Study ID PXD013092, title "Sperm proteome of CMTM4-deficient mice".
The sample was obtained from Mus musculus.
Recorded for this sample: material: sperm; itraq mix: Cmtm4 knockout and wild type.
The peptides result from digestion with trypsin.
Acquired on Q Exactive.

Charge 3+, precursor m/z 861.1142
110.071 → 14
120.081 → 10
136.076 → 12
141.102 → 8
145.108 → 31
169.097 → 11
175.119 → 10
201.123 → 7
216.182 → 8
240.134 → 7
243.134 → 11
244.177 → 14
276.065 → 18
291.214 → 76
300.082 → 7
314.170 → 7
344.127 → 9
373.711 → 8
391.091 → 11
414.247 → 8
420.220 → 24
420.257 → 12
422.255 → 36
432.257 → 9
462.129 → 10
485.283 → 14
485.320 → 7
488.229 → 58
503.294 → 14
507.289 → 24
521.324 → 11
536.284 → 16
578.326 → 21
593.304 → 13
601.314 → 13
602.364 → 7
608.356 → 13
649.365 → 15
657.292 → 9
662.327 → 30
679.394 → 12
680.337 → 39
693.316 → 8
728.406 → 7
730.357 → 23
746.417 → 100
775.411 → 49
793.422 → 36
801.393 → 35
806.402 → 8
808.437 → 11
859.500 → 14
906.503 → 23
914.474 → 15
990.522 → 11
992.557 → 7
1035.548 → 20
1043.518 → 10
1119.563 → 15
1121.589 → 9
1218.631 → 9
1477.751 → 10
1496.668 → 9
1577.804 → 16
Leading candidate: (+144.10)-VYEGSILEADC(+57.02)DILIPAASEK(+144.10)
How sure: secure
Not ruled out: none
Modifications: an iTRAQ 4-plex tag on the N-terminus, carbamidomethylation on C11 and an iTRAQ 4-plex tag on K21
Chemical formula: C108[13C]6H185N25[15N]2O38S
Calculated mass: 2580.3237 Da
Error: -1.1 ppm
Cleavages seen: 15 of 20
Species: Mus musculus
Measured neutral mass: 2580.321 Da
Peak identities: 291.214: y1 | 420.257: y2 | 507.289: y3 | 578.326: y4 | 649.365: y5 | 746.417: y6 | 373.711: y6^2 | 859.500: y7 | 244.177: b1 | 536.284: b3 | 593.304: b4 | 680.337: b5 | 793.422: b6 | 906.503: b7 | 1035.548: b8 | 1496.668: b12 | 728.406: y6-H2O | 662.327: b5-H2O | 775.411: b6-H2O | 216.182: a1 | 141.102: int PA-CO | 169.097: int PA | 201.123: int SI | 240.134: int PAA | 243.134: int LE | 276.065: int DC(+57.02) | 314.170: int LEA | 391.091: int DC(+57.02)D | 462.129: int ADC(+57.02)D | 136.076: immonium Y | 145.108: intact tag